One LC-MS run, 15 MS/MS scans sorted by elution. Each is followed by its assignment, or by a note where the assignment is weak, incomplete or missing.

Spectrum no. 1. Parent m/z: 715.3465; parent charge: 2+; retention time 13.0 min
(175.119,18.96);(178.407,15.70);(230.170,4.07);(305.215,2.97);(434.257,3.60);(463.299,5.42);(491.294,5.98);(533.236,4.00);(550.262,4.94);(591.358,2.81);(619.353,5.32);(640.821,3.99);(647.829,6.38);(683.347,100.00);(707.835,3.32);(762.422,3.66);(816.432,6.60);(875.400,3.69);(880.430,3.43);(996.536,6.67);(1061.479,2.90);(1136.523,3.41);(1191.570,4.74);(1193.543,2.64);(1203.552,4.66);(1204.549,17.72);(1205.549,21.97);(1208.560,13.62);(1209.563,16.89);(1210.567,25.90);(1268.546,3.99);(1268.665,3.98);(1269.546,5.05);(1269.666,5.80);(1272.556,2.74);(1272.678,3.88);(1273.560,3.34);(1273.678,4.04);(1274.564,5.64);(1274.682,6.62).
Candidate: (tmtpro)-WQM(ox)NPYDR, high
Calculated mass: 1428.6781 Da
Marked peaks:
y1	175.119
tag ion	305.215
a1	463.299
b1	491.294
y4-NH3	533.236
y4	550.262
a2	591.358
b2	619.353
p-CH4SO++	683.347
b4-CH4SO	816.432
y7-CH4SO	875.400
b4	880.430
b7-CH4SO	1191.570

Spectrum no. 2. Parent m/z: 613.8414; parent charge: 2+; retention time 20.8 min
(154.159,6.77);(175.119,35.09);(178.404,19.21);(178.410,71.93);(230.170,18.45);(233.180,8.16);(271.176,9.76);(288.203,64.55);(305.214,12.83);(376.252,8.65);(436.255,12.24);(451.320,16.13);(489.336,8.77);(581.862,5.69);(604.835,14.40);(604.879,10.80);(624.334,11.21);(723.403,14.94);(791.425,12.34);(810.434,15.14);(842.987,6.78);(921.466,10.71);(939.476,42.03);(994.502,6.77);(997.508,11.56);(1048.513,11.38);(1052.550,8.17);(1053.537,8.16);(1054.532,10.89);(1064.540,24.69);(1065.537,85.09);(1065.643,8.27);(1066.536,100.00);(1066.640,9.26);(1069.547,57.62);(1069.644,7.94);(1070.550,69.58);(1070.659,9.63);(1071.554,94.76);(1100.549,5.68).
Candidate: (tmtpro)-MSTVSELR, very high
Calculated mass: 1225.6661 Da
Marked peaks:
y1	175.119
y2-NH3	271.176
y2	288.203
tag ion	305.214
b1	436.255
p-H2O++	604.835
b3	624.334
b4	723.403
y7	791.425
b5	810.434
b6-H2O	921.466
b6	939.476

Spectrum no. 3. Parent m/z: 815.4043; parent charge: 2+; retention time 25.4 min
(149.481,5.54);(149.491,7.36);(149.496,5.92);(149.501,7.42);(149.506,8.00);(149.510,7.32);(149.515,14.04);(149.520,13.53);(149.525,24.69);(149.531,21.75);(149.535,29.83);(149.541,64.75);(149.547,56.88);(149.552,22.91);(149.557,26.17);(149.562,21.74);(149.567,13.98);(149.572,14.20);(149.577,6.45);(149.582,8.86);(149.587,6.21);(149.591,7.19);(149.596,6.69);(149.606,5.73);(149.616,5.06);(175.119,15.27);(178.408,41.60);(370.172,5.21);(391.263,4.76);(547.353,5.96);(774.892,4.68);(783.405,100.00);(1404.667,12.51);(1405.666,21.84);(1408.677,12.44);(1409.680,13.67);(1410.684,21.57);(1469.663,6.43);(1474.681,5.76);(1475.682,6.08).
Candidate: (tmtpro)-NM(ox)VTQYWPDR, low
Marked peaks:
y1	175.119
y3-NH3	370.172
a1	391.263
p-CH4SO++	783.405

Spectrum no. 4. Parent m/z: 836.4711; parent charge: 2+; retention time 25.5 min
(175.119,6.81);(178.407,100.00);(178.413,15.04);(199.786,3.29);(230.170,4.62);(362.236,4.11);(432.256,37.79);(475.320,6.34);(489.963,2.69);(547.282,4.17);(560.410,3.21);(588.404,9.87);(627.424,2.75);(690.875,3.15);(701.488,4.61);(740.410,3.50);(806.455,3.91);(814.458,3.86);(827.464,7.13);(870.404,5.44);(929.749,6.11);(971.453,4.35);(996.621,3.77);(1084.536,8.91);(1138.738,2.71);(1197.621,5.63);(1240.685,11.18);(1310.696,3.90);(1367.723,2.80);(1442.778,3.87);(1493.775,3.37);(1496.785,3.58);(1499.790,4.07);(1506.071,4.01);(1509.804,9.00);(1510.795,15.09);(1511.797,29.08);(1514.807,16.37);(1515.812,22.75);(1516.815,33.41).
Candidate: (tmtpro)-GLLLTGHEDGTVR, very high
Calculated mass: 1670.9276 Da
Marked peaks:
y1	175.119
b1	362.236
y4	432.256
b2	475.320
y5	547.282
a3	560.410
b3	588.404
b11-H2O++	690.875
b4	701.488
b12-H2O++	740.410
p-H2O++	827.464
y8	870.404
y9	971.453
b7	996.621
y10	1084.536
y11	1197.621
b9	1240.685
y12	1310.696

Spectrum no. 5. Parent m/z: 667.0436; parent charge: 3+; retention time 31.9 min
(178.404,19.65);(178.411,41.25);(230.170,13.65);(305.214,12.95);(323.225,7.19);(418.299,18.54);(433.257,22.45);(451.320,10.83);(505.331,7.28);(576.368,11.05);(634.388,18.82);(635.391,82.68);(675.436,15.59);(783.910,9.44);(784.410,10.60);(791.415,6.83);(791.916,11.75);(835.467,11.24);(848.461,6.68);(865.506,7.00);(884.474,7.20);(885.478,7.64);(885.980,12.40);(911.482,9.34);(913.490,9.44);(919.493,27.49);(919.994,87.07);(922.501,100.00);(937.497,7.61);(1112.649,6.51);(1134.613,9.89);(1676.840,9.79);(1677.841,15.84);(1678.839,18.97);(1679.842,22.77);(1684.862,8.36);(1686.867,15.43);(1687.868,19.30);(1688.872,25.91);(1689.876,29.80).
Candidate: (tmtpro)-LSAVC(cam)IADREEK(tmtpro), very high
Calculated mass: 1998.1065 Da
Marked peaks:
tag ion	305.214
b1	418.299
y4++	433.257
y1	451.320
b2	505.331
b3	576.368
b4	675.436
y11++	791.415
y11++ isotope	791.916
b5	835.467
y4	865.506
b8	1134.613

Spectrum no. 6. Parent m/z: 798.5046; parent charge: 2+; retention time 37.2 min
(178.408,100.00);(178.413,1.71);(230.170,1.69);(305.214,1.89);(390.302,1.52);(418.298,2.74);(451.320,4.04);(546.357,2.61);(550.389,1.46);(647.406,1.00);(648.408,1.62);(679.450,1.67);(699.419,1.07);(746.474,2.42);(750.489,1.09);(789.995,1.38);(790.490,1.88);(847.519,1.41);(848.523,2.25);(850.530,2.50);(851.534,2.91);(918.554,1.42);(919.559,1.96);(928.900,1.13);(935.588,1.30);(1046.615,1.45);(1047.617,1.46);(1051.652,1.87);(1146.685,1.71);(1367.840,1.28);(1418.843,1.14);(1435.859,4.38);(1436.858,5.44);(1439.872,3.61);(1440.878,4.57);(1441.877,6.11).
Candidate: (tmtpro)-LQTVTAQVK(tmtpro), high
Calculated mass: 1594.9903 Da
Marked peaks:
tag ion	305.214
a1	390.302
b1	418.298
y1	451.320
b2	546.357
y2	550.389
b3	647.406
b4	746.474
p-NH3++	789.995
p-NH3++ isotope	790.490
b5	847.519
y5	850.530
b6	918.554
b7	1046.615
b7 isotope	1047.617

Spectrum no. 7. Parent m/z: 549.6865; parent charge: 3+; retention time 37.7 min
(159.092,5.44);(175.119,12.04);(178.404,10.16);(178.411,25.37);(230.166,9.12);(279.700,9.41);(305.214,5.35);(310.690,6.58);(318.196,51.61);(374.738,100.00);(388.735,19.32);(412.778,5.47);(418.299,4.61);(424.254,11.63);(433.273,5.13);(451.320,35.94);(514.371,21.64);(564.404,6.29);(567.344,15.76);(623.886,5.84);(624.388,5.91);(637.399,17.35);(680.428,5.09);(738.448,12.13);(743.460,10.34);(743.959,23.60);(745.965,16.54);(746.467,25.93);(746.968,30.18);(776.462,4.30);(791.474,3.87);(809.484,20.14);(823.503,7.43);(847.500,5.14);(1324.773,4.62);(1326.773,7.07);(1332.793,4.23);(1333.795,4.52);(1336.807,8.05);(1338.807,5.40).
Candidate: (tmtpro)-SK(tmtpro)PPDLLLR, high
Calculated mass: 1646.0376 Da
Marked peaks:
y1	175.119
tag ion	305.214
b2++	412.778
y4	514.371
b5++	567.344
b6++	623.886
b6++ isotope	624.388
b7++	680.428
y7	823.503

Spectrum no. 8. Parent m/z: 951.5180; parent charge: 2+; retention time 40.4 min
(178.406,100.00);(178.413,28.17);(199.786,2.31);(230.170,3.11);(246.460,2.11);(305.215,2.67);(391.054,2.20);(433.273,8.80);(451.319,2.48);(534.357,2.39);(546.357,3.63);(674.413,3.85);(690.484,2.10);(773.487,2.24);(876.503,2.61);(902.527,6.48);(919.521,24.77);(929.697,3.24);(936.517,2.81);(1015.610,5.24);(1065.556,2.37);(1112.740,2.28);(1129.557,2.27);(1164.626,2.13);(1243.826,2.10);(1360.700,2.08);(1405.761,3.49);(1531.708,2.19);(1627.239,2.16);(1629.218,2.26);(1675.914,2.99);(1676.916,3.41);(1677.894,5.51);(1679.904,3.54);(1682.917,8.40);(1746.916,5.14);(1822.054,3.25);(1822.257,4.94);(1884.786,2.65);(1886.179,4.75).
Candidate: (tmtpro)-QLQVELC(cam)EM(ox)K(tmtpro), high
Calculated mass: 1901.0248 Da
Marked peaks:
tag ion	305.215
b1	433.273
y1	451.319
y2-CH4SO	534.357
b2	546.357
b3	674.413
b4	773.487
b5	902.527
p-CH4SO++	919.521
y5-CH4SO	936.517
b6	1015.610
y6-CH4SO	1065.556
y6	1129.557
y7-CH4SO	1164.626
y9-CH4SO	1405.761

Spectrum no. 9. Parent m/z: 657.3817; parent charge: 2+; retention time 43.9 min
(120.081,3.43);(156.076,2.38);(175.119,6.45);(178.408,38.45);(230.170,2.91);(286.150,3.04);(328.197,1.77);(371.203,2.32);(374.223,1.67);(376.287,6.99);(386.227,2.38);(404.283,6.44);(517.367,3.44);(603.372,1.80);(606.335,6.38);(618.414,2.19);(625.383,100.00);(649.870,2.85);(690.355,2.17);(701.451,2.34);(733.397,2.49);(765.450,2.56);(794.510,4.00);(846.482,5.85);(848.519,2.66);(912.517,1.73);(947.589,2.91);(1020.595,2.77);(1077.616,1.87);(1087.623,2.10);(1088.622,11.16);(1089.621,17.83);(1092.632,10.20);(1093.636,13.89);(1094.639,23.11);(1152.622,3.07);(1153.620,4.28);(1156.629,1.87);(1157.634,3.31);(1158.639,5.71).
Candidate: (tmtpro)-VITM(ox)FVQR, high
Calculated mass: 1312.7498 Da
Marked peaks:
immonium F	120.081
y1	175.119
y2-NH3	286.150
a1	376.287
b1	404.283
b2	517.367
b3	618.414
p-CH4SO++	625.383
b4-CH4SO	701.451
y6-CH4SO	733.397
b4	765.450
y7-CH4SO	846.482
b5-CH4SO	848.519
b5	912.517
b6-CH4SO	947.589

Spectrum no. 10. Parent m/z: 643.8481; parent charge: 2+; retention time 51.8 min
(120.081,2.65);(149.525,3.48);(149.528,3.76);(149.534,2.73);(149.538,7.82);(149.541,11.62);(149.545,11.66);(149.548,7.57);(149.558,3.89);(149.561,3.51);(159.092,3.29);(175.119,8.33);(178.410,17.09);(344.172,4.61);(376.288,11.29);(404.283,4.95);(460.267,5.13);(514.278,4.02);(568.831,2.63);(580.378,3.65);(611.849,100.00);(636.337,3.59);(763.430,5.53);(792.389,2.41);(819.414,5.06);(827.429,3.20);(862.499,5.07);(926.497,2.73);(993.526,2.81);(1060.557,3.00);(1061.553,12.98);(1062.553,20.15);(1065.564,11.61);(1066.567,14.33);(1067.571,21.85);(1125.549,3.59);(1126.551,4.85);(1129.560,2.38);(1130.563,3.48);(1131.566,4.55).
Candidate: (tmtpro)-VM(ox)FEVWR, high
Calculated mass: 1285.6814 Da
Marked peaks:
immonium F	120.081
immonium W	159.092
y1	175.119
y2-NH3	344.172
a1	376.288
b1	404.283
y3	460.267
p-CH4SO++	611.849
b4-CH4SO	763.430
y6-CH4SO	819.414
b4	827.429
b5-CH4SO	862.499
b5	926.497

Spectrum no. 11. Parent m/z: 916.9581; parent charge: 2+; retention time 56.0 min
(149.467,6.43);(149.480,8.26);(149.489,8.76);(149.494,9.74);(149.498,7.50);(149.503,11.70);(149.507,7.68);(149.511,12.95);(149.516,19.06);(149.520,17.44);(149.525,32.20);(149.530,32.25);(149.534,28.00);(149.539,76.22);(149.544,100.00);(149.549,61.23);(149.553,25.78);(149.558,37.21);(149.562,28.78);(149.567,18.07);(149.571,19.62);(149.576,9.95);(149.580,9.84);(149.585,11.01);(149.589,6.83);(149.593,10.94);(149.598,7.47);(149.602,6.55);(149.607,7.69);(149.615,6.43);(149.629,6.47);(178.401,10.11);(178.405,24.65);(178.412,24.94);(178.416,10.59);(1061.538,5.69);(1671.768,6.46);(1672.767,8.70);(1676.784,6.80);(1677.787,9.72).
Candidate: (tmtpro)-WEC(cam)PALPQGWER, low
Marked peaks:
b6	1061.538

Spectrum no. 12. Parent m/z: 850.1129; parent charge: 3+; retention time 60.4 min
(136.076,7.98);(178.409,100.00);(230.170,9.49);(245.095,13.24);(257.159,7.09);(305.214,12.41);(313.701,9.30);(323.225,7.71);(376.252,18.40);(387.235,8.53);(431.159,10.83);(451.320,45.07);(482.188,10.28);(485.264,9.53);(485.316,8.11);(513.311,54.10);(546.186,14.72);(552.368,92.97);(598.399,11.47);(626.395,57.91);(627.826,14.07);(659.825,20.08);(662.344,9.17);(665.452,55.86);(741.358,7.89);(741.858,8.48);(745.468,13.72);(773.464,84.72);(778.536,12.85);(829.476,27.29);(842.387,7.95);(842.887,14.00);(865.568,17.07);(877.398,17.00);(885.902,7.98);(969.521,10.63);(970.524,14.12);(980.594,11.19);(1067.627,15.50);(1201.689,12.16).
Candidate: (tmtpro)-AHIFPM(ox)ADDYSDSLITK(tmtpro), very high
Calculated mass: 2547.3176 Da
Marked peaks:
immonium Y	136.076
PM(ox) internal	245.095
b2++	257.159
tag ion	305.214
b3++	313.701
b1	376.252
b4++	387.235
PM(ox)AD internal	431.159
y1	451.320
a2	485.316
b2	513.311
PM(ox)ADD internal	546.186
y2	552.368
a3	598.399
b3	626.395
b9++	659.825
y3	665.452
b10++	741.358
b10++ isotope	741.858
a4	745.468
b4	773.464
y4	778.536
b12++	842.387
b12++ isotope	842.887
y5	865.568
b13++	885.902
y6	980.594
y7	1067.627

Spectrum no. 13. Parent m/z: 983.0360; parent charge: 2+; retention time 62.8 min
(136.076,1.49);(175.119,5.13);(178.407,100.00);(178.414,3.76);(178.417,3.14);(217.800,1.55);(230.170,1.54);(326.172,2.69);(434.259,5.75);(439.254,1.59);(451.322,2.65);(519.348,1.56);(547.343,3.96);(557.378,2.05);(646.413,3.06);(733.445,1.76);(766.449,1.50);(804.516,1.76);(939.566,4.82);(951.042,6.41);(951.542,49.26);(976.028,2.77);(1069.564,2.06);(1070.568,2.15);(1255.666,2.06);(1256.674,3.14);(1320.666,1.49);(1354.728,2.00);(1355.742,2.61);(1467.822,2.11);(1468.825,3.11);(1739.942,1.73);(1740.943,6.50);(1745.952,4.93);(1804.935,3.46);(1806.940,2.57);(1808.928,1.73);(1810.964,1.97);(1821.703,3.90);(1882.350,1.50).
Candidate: (tmtpro)-EIVSVAM(ox)AQALEEVR, high
Calculated mass: 1964.0573 Da
Marked peaks:
y1	175.119
b1	434.259
a2	519.348
b2	547.343
b3	646.413
b4	733.445
p-CH4SO++	951.042
y10-CH4SO	1069.564
y10-CH4SO isotope	1070.568
y12-CH4SO	1255.666
y12-CH4SO isotope	1256.674
y14-CH4SO	1467.822
y14-CH4SO isotope	1468.825

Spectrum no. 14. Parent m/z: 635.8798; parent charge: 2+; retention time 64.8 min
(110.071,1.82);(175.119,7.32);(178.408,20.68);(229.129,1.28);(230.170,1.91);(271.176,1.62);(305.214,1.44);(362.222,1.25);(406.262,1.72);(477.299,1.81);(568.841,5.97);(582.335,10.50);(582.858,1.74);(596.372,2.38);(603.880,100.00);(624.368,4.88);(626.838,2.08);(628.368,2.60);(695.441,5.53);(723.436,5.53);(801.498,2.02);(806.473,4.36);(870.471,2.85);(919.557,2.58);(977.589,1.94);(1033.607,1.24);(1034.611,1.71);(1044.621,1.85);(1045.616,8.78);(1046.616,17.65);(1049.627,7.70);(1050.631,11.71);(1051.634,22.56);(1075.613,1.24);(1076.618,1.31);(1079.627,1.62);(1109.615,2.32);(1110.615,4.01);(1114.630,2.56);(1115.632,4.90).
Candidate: (tmtpro)-TAFVM(ox)LLR, high
Calculated mass: 1269.7440 Da
Marked peaks:
y1	175.119
y2-NH3	271.176
tag ion	305.214
b1	406.262
b2	477.299
a3	596.372
p-CH4SO++	603.880
b3	624.368
a4	695.441
b4	723.436
y7-CH4SO	801.498
b5-CH4SO	806.473
b5	870.471
b6-CH4SO	919.557

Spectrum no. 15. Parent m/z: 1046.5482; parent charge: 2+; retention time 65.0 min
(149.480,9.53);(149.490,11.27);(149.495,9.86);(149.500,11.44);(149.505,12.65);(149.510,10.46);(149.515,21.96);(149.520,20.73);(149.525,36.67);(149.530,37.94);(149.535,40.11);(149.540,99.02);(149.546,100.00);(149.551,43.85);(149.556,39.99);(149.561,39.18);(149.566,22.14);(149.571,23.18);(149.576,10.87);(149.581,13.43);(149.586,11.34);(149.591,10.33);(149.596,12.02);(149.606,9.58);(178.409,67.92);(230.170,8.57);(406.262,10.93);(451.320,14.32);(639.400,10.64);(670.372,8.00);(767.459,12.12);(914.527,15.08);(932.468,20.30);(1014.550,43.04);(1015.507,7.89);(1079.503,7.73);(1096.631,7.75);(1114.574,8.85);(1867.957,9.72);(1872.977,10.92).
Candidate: (tmtpro)-TYTFDM(ox)VFGASTK(tmtpro), high
Calculated mass: 2091.0844 Da
Marked peaks:
b1	406.262
y1	451.320
y3	639.400
b3	670.372
y5	767.459
y6	914.527
b5	932.468
p-CH4SO++	1014.550
b6-CH4SO	1015.507
b6	1079.503
y8-CH4SO	1096.631
b7-CH4SO	1114.574

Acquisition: Biological source: Homo sapiens. Enzyme used for proteolysis: trypsin. MS2 spectra: HCD, acquired on Orbitrap Fusion Lumos.